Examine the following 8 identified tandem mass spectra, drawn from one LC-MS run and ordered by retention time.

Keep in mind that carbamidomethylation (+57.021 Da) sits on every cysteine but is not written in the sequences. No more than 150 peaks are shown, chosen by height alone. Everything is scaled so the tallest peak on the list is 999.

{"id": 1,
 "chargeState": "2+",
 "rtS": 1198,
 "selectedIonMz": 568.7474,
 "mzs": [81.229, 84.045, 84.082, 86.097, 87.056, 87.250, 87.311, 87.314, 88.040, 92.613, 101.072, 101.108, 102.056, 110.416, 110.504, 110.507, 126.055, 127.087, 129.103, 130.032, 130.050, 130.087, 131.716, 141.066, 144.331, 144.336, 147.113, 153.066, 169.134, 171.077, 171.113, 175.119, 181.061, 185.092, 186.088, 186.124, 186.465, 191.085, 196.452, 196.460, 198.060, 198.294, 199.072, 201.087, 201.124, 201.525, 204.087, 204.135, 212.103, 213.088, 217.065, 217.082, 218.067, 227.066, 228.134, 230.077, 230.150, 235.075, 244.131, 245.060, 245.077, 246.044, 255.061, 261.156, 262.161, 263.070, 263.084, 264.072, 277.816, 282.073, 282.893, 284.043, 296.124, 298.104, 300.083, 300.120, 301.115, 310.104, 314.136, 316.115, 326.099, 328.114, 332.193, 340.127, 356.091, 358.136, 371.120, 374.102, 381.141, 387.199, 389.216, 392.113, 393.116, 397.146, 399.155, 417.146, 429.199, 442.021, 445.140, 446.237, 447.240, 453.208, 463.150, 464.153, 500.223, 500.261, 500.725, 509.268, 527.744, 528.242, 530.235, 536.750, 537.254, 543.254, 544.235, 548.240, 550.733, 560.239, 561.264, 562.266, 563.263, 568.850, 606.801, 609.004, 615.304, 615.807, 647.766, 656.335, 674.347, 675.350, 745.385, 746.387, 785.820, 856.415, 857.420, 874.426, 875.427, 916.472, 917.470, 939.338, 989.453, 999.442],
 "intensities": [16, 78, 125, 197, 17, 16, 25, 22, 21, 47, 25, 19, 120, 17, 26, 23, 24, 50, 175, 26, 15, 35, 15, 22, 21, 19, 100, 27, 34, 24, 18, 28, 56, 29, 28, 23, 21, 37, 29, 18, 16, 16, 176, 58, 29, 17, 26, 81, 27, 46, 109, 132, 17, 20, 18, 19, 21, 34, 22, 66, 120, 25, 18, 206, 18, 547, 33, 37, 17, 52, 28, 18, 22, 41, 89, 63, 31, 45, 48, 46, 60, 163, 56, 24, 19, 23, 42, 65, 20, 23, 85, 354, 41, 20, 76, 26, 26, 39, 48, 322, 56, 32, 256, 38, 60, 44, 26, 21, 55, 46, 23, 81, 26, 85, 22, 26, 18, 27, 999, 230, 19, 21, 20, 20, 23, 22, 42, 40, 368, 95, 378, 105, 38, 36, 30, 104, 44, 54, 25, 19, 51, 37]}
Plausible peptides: {"M(ox)SPVESGGDGGK": "probable, 90%"}
Annotation:
immonium E-H2O 84.05
immonium K-NH3 84.08
immonium D 88.04
immonium K 101.11
immonium E 102.06
y1-H2O 129.10
y1-NH3 130.09
y1 147.11
b2-CH4SO 171.08
y2-H2O 186.12
y2 204.14
b2-H2O 217.07
b2-H2O iso1 218.07
b2 235.08
y3-NH3 244.13
y3 261.16
y3 iso1 262.16
prec-CH4SO++ 536.75
prec-CH4SO++ iso1 537.25
b5 560.24
y11 989.45

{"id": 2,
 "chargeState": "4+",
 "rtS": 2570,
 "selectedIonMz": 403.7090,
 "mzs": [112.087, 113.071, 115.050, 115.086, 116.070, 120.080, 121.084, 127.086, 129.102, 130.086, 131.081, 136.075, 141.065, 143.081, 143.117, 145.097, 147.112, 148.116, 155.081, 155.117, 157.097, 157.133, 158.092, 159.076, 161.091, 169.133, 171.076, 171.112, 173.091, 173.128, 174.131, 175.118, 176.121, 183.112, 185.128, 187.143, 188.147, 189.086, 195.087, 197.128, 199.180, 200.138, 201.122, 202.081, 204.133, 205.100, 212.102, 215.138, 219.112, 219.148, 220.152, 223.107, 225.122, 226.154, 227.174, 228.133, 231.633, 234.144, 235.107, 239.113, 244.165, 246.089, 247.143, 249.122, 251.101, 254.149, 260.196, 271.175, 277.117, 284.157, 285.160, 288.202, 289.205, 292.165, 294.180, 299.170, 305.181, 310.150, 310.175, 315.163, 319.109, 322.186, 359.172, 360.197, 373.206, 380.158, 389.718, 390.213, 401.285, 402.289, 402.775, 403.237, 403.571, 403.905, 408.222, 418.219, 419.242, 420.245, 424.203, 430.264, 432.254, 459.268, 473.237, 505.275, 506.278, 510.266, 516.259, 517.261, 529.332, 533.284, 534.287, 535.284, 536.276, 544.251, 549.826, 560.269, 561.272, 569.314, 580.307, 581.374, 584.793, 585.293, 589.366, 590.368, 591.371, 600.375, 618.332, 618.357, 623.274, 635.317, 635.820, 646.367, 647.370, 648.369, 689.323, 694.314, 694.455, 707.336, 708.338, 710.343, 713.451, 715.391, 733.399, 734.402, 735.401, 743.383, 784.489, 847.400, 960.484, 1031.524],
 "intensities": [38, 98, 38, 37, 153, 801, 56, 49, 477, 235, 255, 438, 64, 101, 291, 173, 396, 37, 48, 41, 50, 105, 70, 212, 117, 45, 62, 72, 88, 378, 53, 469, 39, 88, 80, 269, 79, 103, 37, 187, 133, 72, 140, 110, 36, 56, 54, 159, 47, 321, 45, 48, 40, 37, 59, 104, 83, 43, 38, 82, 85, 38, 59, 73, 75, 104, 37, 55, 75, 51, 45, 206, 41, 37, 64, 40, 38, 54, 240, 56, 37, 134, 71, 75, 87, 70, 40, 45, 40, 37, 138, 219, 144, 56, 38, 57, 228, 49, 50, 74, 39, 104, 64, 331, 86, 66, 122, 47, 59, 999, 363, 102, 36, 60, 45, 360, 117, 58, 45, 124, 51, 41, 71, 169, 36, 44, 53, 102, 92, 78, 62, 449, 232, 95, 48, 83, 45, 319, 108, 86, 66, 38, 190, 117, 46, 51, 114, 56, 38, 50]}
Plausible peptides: {"ATGITHAIHGNFSGTK": "probable, 90%"}
Annotation:
y2-NH3++ 116.07
immonium F 120.08
immonium F iso1 121.08
y1-H2O 129.10
y1-NH3 130.09
a2 145.10
y1 147.11
y1 iso1 148.12
b2-H2O 155.08
b2 173.09
b3-H2O 212.10
y3 305.18
y8++ 424.20
y10++ 516.26
y11++ 584.79
y11++ iso1 585.29
y12++ 635.32
y12++ iso1 635.82
y7 710.34
y8 847.40
y9 960.48
y10 1031.52
Likely interfering peptide: LSNLALVKPEK, charge 3, m/z 404.58; its peaks: b2 201.12, b3 315.16, y3 373.21, y6 713.45, y7 784.49

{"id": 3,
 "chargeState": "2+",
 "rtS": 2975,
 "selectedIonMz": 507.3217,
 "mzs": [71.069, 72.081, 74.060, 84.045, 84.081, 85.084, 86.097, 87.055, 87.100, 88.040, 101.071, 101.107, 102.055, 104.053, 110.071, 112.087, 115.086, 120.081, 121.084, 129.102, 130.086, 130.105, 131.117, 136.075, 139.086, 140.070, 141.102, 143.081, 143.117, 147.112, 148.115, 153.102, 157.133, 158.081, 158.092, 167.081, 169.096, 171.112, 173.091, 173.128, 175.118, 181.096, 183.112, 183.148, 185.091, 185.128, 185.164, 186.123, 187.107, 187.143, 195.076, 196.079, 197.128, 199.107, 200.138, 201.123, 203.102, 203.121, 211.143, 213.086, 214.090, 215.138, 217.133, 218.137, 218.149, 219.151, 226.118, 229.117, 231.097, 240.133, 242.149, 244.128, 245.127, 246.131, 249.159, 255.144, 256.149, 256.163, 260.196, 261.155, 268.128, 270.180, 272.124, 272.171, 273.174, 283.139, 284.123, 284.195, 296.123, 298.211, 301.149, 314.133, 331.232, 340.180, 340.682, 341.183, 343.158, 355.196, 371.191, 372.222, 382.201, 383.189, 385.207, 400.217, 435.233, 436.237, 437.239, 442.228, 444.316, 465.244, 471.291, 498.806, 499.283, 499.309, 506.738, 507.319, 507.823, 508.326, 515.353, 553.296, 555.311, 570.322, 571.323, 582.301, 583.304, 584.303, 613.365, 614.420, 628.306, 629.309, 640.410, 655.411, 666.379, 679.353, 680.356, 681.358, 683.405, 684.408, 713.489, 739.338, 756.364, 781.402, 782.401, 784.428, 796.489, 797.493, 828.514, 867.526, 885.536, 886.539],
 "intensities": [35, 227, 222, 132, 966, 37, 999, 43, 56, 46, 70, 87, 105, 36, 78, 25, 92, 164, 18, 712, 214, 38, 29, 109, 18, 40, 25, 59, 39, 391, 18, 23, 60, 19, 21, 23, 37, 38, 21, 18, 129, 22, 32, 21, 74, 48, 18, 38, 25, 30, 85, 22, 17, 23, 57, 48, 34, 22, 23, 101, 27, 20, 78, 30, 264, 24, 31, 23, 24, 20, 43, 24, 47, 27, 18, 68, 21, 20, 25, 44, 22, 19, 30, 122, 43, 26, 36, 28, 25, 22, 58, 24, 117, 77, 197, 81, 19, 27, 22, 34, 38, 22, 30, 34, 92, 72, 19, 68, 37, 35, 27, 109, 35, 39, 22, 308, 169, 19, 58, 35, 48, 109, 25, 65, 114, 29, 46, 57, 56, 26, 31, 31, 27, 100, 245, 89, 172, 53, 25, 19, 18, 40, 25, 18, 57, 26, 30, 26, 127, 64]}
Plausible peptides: {"KGDVVAILAK": "secure, 99%"}
Annotation:
immonium V 72.08
immonium K-NH3 84.08
immonium K-NH3 iso1 85.08
immonium L/I 86.10
immonium L/I iso1 87.10
immonium D 88.04
a1 101.11
y1-H2O 129.10
y1-NH3 130.09
y1-H2O iso1 130.11
y1 147.11
y1 iso1 148.12
b2-NH3 169.10
b2 186.12
y2-H2O 200.14
y2-NH3 201.12
y2 218.15
y2 iso1 219.15
int(VVA) 270.18
int(GDV) 272.12
b3-H2O 283.14
b3-NH3 284.12
int(VAI) 284.20
int(AIL) 298.21
b3 301.15
y3 331.23
int(GDVV) 371.19
a4 372.22
b4-NH3 383.19
int(DVVA) 385.21
b4 400.22
y4 444.32
a5 471.29
prec-NH3++ 498.81
b5 499.28
prec-NH3++ iso1 499.31
prec++ 507.32
prec++ iso1 507.82
prec++ iso2 508.33
y5 515.35
b6-NH3 553.30
b6 570.32
b6 iso1 571.32
y6 614.42
a7 655.41
b7-NH3 666.38
b7 683.41
b7 iso1 684.41
y7 713.49
b8 796.49
b8 iso1 797.49
y8 828.51
b9 867.53
y9 885.54
y9 iso1 886.54

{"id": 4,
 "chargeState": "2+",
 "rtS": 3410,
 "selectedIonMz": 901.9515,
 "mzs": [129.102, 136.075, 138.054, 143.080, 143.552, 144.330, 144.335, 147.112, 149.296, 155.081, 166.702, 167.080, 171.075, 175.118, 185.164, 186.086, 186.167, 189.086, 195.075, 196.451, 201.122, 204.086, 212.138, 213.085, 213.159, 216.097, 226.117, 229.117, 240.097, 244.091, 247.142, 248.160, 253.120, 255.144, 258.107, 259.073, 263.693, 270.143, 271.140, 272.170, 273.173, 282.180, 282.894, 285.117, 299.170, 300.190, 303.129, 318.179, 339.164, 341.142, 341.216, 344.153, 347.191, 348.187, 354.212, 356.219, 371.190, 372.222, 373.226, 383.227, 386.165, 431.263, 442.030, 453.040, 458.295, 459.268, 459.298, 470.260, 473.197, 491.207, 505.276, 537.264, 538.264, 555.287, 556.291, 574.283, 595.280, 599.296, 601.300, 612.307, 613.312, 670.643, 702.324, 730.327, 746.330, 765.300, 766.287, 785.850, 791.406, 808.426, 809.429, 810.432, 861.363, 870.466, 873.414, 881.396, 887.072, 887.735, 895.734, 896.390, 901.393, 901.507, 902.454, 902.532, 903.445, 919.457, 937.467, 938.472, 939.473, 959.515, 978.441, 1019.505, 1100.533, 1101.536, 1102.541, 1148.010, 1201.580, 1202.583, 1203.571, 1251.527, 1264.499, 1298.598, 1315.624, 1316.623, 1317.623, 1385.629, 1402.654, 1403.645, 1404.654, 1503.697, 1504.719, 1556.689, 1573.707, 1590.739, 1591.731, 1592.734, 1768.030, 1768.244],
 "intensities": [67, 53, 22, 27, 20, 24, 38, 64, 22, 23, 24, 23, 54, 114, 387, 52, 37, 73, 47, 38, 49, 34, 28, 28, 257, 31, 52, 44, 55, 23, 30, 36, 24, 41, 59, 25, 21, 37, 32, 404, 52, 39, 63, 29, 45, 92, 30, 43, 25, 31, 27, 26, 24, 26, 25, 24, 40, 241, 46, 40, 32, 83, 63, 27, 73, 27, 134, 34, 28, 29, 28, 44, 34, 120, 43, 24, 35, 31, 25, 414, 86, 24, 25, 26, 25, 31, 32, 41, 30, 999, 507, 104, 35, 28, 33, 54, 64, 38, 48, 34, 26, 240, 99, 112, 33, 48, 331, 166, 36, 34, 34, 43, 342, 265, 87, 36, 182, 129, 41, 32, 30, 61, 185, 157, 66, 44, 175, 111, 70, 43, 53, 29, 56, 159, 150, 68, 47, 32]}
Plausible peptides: {"LVSTSNTYEPVGPGEPR": "secure, 99%"}
Annotation:
immonium Y 136.08
int(GP) 155.08
int(ST-H2O) 171.08
y1 175.12
a2 185.16
a2 iso1 186.17
int(ST) 189.09
b2 213.16
int(NT) 216.10
y2-NH3 255.14
y2 272.17
y2 iso1 273.17
b3-H2O 282.18
int(TSN-H2O) 285.12
b3 300.19
int(TSN) 303.13
int(GPGE) 341.14
b4-H2O 383.23
b5-H2O 470.26
int(PVGPGE) 537.26
y5 555.29
y5 iso1 556.29
y6-NH3 595.28
y6 612.31
y6 iso1 613.31
y8-NH3 791.41
y8 808.43
y8 iso1 809.43
y8 iso2 810.43
y9-H2O 919.46
y9 937.47
y9 iso1 938.47
y9 iso2 939.47
b9-NH3 978.44
y10 1100.53
y10 iso1 1101.54
y10 iso2 1102.54
y11 1201.58
y11 iso1 1202.58
y12-NH3 1298.60
y12 1315.62
y12 iso1 1316.62
y12 iso2 1317.62
y13-NH3 1385.63
y13 1402.65
y13 iso1 1403.65
y13 iso2 1404.65
y14 1503.70
y15-NH3 1573.71
y15 1590.74
y15 iso1 1591.73
y15 iso2 1592.73

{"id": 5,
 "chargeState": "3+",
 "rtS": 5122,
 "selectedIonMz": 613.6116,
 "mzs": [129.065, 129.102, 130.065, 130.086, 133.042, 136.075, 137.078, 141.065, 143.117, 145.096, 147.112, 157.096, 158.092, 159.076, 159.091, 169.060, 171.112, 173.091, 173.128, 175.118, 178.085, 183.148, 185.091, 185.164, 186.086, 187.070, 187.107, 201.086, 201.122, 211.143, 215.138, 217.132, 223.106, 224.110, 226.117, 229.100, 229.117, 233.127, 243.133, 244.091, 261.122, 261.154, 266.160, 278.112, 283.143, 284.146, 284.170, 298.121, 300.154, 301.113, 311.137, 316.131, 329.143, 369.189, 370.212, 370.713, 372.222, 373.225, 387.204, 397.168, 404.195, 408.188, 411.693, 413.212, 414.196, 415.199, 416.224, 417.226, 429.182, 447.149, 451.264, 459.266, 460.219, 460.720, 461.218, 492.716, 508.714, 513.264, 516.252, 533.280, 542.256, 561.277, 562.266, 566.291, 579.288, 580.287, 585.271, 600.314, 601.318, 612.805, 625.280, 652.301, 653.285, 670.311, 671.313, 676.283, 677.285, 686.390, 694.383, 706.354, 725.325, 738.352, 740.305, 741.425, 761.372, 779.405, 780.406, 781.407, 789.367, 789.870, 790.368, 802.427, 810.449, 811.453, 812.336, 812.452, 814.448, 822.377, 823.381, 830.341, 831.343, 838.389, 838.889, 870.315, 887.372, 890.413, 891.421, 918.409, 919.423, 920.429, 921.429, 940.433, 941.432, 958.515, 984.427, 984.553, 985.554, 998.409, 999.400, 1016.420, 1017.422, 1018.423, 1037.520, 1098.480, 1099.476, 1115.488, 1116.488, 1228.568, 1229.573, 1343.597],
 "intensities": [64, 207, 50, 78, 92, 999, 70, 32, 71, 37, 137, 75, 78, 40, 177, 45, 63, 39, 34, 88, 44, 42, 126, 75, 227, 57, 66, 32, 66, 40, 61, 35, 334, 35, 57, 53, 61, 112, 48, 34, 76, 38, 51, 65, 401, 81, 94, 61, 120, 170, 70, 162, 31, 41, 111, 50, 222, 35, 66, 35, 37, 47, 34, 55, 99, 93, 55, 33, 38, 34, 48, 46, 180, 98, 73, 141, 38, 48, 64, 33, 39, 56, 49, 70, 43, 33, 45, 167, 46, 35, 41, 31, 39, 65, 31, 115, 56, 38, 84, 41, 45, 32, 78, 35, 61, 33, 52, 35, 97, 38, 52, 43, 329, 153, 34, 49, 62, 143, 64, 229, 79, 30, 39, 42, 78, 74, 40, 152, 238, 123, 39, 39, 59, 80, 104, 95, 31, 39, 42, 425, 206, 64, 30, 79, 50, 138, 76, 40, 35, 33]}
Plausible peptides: {"FYNADLVWCQEEHK": "secure, 99%"}
Annotation:
y1-H2O 129.10
y1-NH3 130.09
immonium C(cam) 133.04
immonium Y 136.08
immonium Y iso1 137.08
y1 147.11
immonium W 159.09
y2-H2O 266.16
a2 283.14
a2 iso1 284.15
y2 284.17
int(ADL) 300.15
int(NAD) 301.11
b2 311.14
y3 413.21
int(NADL) 414.20
y7++ 508.71
y4 542.26
y5-H2O 652.30
y5-NH3 653.29
y5 670.31
y5 iso1 671.31
y6-H2O 812.34
y6 830.34
y6 iso1 831.34
y7-H2O 998.41
y7-NH3 999.40
y7 1016.42
y7 iso1 1017.42
y7 iso2 1018.42
y8 1115.49
y8 iso1 1116.49
y9 1228.57
y9 iso1 1229.57
y10 1343.60

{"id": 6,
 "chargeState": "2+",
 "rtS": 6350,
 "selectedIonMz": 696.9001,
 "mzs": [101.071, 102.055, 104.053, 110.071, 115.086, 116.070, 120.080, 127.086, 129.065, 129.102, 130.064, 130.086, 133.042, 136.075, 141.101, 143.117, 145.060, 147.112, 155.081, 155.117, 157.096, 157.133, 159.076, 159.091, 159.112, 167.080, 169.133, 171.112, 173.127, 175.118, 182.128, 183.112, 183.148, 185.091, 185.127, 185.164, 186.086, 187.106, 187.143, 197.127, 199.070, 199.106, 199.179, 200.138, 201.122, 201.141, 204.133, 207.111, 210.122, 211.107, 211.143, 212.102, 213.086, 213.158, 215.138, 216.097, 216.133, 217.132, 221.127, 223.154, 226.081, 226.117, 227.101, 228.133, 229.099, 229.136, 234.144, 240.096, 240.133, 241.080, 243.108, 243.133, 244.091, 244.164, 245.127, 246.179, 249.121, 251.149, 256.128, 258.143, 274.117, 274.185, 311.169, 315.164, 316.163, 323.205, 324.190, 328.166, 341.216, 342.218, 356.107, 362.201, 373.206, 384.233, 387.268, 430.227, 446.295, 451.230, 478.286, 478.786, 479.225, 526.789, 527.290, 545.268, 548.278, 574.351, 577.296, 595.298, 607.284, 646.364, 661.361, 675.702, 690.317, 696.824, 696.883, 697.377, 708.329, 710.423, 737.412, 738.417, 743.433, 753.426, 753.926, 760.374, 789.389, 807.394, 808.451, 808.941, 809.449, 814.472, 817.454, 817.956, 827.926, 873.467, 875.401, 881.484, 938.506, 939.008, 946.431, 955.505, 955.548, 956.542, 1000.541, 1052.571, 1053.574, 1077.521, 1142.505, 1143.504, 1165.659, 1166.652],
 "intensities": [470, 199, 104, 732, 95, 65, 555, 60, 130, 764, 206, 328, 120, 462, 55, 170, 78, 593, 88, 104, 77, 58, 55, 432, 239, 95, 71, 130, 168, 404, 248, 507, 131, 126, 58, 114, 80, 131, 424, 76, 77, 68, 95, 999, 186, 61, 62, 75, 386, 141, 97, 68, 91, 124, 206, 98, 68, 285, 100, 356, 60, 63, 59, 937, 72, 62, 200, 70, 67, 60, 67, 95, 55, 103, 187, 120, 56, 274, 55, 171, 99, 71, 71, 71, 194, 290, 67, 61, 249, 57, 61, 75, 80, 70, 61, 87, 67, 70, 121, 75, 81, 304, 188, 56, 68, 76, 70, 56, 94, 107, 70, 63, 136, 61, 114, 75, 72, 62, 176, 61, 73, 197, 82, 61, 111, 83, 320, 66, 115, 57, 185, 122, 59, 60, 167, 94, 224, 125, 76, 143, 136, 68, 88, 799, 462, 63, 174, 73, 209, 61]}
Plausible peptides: {"QVLPFAYQTVVK": "secure, 99%"}
Annotation:
a1 101.07
immonium F 120.08
y1-H2O 129.10
y1-NH3 130.09
immonium Y 136.08
y1 147.11
a2 200.14
a2 iso1 201.14
b2-H2O 210.12
b2-NH3 211.11
b2 228.13
b2 iso1 229.14
y2 246.18
int(PFA) 316.16
b3-H2O 323.21
b3-NH3 324.19
b3 341.22
b3 iso1 342.22
y4 446.30
int(PFAY) 479.23
y9++ 526.79
y9++ iso1 527.29
y5 574.35
int(PFAYQ) 607.28
int(PFAYQT) 708.33
y6 737.41
y6 iso1 738.42
y7 808.45
y7 iso1 809.45
y9 1052.57
y9 iso1 1053.57
y10 1165.66

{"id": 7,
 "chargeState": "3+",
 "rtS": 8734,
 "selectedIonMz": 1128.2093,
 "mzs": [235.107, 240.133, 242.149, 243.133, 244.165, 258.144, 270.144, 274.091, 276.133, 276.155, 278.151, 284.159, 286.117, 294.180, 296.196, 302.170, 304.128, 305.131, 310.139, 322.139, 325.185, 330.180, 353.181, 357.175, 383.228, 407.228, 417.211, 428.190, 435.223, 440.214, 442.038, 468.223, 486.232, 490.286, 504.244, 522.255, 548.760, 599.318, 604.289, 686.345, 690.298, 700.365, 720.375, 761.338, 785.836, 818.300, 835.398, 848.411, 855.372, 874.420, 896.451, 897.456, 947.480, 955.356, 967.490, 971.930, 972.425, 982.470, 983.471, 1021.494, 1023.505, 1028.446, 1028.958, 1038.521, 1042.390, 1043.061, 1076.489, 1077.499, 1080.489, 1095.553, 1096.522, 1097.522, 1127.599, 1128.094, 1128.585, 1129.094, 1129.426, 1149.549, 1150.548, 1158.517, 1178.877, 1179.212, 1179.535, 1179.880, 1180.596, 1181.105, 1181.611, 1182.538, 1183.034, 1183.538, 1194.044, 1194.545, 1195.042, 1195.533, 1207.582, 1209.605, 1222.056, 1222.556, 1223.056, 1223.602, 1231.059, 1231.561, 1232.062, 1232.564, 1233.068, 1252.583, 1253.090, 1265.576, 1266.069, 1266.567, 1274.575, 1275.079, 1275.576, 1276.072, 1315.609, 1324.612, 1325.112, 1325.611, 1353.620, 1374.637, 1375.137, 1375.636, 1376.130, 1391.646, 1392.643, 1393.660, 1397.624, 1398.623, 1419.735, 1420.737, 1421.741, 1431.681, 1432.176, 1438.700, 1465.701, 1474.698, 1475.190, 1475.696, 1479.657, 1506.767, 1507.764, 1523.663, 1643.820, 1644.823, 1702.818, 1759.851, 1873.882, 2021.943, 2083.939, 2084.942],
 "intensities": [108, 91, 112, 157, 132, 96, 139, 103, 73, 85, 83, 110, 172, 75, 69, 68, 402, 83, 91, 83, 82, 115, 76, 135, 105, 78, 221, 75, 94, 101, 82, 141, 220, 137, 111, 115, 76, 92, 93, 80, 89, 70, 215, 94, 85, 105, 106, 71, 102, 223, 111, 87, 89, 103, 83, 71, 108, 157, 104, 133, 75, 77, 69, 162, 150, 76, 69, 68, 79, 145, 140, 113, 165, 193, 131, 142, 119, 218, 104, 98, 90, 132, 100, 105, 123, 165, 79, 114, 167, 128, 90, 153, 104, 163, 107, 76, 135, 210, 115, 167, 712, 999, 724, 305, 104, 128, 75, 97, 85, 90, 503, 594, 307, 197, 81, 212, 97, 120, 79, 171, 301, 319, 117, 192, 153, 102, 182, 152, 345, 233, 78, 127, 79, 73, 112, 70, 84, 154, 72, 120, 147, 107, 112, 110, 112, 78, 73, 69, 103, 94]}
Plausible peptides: {"FSSISITVSPPDMFDDHSPVGAIFDTETLEK": "secure, 99%"}
Annotation:
b2 235.11
int(GAI) 242.15
int(LE) 243.13
y2-H2O 258.14
y2 276.16
int(VSP) 284.16
int(SIT) 302.17
b3-H2O 304.13
b3-H2O iso1 305.13
int(PPD) 310.14
b3 322.14
int(PVGA) 325.19
a4 407.23
b4-H2O 417.21
b4 435.22
y4 490.29
b5-H2O 504.24
b5 522.26
y6 720.38
y7 835.40
y8 982.47
y8 iso1 983.47
y19++ 1076.49
b20++ 1080.49
y9 1095.55
y21++ 1182.54
y21++ iso1 1183.03
y21++ iso2 1183.54
y22-H2O++ 1222.06
y22-H2O++ iso1 1222.56
y22-H2O++ iso2 1223.06
y11 1223.60
y22++ 1231.06
y22++ iso1 1231.56
y22++ iso2 1232.06
y22++ iso3 1232.56
y23++ 1274.58
y23++ iso1 1275.08
y23++ iso2 1275.58
y23++ iso3 1276.07
y24-NH3++ 1315.61
y25++ 1374.64
y25++ iso1 1375.14
y25++ iso2 1375.64
y25++ iso3 1376.13
y13 1419.74
y13 iso1 1420.74
y13 iso2 1421.74
y27-H2O++ 1465.70
y27++ 1474.70
y27++ iso1 1475.19
y27++ iso2 1475.70
y14 1506.77
y14 iso1 1507.76
y15 1643.82
y15 iso1 1644.82
y17 1873.88

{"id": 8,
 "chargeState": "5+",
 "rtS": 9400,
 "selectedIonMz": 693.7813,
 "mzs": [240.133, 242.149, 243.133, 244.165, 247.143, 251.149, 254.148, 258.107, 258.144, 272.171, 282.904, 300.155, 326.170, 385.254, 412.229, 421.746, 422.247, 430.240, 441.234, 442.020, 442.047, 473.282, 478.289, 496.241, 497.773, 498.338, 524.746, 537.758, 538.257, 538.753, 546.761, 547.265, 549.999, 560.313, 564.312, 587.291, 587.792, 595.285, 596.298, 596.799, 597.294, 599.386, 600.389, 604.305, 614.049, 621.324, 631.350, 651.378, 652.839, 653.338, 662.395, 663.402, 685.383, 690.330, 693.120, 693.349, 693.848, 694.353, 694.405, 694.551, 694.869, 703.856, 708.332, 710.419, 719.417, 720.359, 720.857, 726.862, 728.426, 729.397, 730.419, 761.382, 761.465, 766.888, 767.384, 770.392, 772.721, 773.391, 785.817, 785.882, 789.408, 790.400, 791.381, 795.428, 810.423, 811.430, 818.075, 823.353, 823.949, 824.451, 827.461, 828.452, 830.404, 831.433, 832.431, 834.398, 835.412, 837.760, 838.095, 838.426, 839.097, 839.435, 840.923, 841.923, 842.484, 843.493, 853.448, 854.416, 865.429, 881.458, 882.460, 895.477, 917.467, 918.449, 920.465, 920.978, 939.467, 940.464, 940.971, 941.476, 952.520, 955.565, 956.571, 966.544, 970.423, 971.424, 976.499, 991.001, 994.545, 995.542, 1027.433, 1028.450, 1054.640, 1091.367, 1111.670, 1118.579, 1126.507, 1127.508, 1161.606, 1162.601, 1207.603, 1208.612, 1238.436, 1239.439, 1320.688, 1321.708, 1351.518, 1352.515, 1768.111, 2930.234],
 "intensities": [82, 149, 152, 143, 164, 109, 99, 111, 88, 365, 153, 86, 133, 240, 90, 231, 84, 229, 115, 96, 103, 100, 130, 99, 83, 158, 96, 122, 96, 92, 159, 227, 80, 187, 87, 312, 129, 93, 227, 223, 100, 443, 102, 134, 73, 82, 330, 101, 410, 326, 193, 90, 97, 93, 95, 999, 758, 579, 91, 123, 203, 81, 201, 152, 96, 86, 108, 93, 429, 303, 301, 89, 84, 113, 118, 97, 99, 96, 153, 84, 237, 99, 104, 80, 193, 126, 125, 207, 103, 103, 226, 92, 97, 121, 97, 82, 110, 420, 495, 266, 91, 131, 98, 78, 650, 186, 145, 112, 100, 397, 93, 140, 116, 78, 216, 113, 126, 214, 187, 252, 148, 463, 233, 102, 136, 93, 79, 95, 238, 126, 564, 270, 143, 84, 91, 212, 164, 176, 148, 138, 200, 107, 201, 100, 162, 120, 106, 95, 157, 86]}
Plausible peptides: {"RTFAYTNHTVLPEALERWPVELLETLLPR": "probable, 90%"}
Annotation:
y2 272.17
int(PVE) 326.17
y3 385.25
b8++ 496.24
y4 498.34
b9-H2O++ 537.76
b9-H2O++ iso1 538.26
b9++ 546.76
b10-H2O++ 587.29
b10-H2O++ iso1 587.79
b10++ 596.30
b10++ iso1 596.80
y5 599.39
y5 iso1 600.39
b11++ 652.84
b11++ iso1 653.34
y6-H2O 710.42
y6 728.43
b21+++ 837.76
b21+++ iso1 838.10
b21+++ iso2 838.43
b7 854.42

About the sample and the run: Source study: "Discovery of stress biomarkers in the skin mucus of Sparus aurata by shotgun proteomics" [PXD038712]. Source species: Sparus aurata. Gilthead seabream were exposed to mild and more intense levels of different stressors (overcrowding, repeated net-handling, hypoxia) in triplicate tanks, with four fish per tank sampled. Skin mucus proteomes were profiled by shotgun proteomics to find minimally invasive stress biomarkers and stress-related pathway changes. The digesting enzyme was trypsin. Analysis was carried out on Q Exactive.